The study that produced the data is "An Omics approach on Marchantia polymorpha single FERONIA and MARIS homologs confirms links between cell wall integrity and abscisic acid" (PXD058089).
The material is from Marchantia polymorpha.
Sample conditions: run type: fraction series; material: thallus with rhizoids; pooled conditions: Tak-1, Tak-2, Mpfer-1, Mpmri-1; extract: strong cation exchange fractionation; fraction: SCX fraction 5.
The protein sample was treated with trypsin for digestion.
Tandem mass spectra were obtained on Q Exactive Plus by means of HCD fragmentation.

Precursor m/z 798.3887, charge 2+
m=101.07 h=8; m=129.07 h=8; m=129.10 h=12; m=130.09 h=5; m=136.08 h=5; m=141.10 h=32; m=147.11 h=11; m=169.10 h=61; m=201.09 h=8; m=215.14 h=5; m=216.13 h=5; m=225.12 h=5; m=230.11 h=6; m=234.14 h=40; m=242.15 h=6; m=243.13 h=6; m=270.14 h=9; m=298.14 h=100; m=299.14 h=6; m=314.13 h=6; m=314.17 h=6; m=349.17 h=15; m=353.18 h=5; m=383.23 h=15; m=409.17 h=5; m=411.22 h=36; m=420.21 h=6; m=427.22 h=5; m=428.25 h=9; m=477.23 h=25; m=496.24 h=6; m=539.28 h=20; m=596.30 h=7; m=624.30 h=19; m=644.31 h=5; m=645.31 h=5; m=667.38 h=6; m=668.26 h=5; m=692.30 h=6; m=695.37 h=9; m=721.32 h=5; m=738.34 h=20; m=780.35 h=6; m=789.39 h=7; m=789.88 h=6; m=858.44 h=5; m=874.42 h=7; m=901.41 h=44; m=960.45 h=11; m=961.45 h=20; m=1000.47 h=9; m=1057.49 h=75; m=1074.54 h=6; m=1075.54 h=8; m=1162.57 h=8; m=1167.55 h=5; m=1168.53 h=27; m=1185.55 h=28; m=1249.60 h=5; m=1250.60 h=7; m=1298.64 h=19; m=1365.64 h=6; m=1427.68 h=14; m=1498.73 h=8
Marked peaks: {"101.07": "Imm-Q", "129.07": "GA internal", "129.10": "y1-H2O", "130.09": "y1-NH3", "136.08": "Imm-Y", "141.10": "a2", "147.11": "y1", "169.10": "b2", "201.09": "AE internal", "215.14": "EL-CO internal", "216.13": "y2-H2O", "225.12": "EL-H2O internal", "234.14": "y2", "242.15": "LQ internal", "243.13": "EL internal", "270.14": "a3", "298.14": "b3", "314.17": "AEL internal", "349.17": "y3", "383.23": "a4", "411.22": "b4", "420.21": "y4", "477.23": "y5", "539.28": "b5", "596.30": "b6", "624.30": "y6", "667.38": "a7", "695.37": "b7", "721.32": "y7-NH3", "738.34": "y7", "789.88": "precursor-NH3^2+", "858.44": "b8", "901.41": "y8", "1000.47": "y9", "1057.49": "y10", "1167.55": "y11-H2O", "1168.53": "y11-NH3", "1185.55": "y11", "1298.64": "y12", "1427.68": "y13"}
ID: PAELQGVYNFGADSK, firm, 99%
Molecular formula: C71H106N18O24
Calculated monoisotopic mass: 1594.7627 Da
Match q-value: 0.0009
Protein match: NADH dehydrogenase [ubiquinone] iron-sulfur protein 4, mitochondrial (AXG93_1865s1230, A0A176WIV5)
Residues: 24-38
Stretches of unproven order: P1-A2